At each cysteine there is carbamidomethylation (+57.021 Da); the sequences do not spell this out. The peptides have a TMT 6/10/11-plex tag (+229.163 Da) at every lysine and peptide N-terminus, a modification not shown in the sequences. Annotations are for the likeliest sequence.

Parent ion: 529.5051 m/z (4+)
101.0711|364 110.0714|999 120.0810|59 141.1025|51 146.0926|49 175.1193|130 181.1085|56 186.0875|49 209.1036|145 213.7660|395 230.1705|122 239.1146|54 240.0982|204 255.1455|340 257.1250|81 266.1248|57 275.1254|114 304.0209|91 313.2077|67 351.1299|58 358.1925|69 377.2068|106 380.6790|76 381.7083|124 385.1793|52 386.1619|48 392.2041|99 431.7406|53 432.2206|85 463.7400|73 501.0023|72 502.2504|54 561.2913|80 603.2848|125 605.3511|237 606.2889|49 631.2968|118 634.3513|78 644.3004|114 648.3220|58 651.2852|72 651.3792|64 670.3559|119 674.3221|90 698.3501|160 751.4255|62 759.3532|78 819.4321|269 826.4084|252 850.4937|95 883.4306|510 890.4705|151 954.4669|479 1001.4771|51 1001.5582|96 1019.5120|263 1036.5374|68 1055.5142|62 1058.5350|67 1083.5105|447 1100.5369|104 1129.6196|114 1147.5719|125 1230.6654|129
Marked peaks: 255.1455 -> y2, 392.2041 -> y3, 648.3220 -> y5, 377.2068 -> b1, 561.2913 -> b3, 698.3501 -> b4, 826.4084 -> b5, 883.4306 -> b6, 954.4669 -> b7, 1083.5105 -> b8, 606.2889 -> b9++, 502.2504 -> y4-H2O, 631.2968 -> y5-NH3, 759.3532 -> y6-NH3, 634.3513 -> b4-CH4SO, 819.4321 -> b6-CH4SO, 890.4705 -> b7-CH4SO, 1019.5120 -> b8-CH4SO, 1147.5719 -> b9-CH4SO, 670.3559 -> a4, 1055.5142 -> a8, 186.0875 -> int(QG), 257.1250 -> int(QQ), 266.1248 -> int(HQ), 275.1254 -> int(HH), 101.0711 -> Imm-Q, 110.0714 -> Imm-H, 230.1705 -> cleaved tag
Interpretation: M[Oxidation]PSHQGAEQQQQQHHV [0.90]; else MP[Oxidation]SHQGAEQQQQQHHV [0.05]
The doubt is over which residue is modified.
Mods: oxidation on M1 | Formula: C84[13C]4H136N29[15N]O29S | Monoisotopic mass: 2113.9915 Da | Share of listed intensity explained: 62% | Bond coverage: 11 of 15 | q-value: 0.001 | From protein: Protein transport protein Sec31A (SEC31A, O94979) | Position in protein: 412-427 | Taxon: Homo sapiens | Precursor neutral mass: 2113.991 Da

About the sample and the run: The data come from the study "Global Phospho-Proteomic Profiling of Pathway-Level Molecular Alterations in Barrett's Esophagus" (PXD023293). The sample was sourced from Homo sapiens. Sample conditions: material: esophageal biopsy; multiplexed: Barrett's esophagus, paired adjacent normal and non-Barrett's control biopsies. Digest: trypsin. Tandem mass spectra were obtained on Q Exactive HF-X. The software merged each recognised isotope cluster into one peak at charge 1.